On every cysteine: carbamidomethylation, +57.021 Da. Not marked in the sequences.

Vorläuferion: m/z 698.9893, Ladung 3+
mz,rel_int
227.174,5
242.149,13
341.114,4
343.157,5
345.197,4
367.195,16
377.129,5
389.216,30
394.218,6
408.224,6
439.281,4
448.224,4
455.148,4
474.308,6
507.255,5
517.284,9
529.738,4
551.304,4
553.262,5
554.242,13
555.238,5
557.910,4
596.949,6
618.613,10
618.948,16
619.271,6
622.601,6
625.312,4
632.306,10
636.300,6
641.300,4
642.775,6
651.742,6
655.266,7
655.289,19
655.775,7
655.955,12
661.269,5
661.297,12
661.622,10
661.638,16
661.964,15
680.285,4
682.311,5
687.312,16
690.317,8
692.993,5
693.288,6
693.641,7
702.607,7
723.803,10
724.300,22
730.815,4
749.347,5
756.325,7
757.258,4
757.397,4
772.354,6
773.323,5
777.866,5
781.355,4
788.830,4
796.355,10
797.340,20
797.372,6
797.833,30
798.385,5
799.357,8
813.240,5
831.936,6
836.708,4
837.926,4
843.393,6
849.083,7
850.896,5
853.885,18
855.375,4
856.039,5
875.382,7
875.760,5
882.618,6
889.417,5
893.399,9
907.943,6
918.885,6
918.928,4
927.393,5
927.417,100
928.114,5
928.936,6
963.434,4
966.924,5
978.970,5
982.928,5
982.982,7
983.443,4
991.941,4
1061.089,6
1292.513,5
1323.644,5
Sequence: LQFLFHSDSSHNEWGYK
Estimated probability: 99%
Runners-up: none in contention
PTMs: none
Chemical formula: C97H131N25O28
Calculated monoisotopic mass: 2093.9595 Da
Share of listed intensity explained: 40%
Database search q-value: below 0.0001
From protein: Zinc finger ZZ-type and EF-hand domain-containing protein 1 (ZZEF1, O43149)
Labelled peaks: b2 = 242.149, y3 = 367.195, int(SDSS) = 377.129, b3 = 389.216, int(FLF) = 408.224, b9-NH3²⁺ = 529.738, y9²⁺ = 554.242, y15³⁺ = 618.613, y15³⁺ isotope = 618.948, b11-H2O²⁺ = 641.300, y11²⁺ = 655.266, y16³⁺ = 661.297, y5 = 682.311, prec-H2O³⁺ = 692.993, y12²⁺ = 723.803, y13-NH3²⁺ = 788.830, y6 = 796.355, y13²⁺ = 797.340, y14²⁺ = 853.885, b15²⁺ = 893.399, y15-NH3²⁺ = 918.885, y15²⁺ = 927.417, y16-NH3²⁺ = 982.928, y11-NH3 = 1292.513

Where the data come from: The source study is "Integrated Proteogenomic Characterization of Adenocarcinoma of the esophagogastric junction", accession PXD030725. Species sampled: Homo sapiens. Sample details: material: esophagogastric junction tissue. The digesting enzyme was trypsin. MS/MS acquired on autoflex.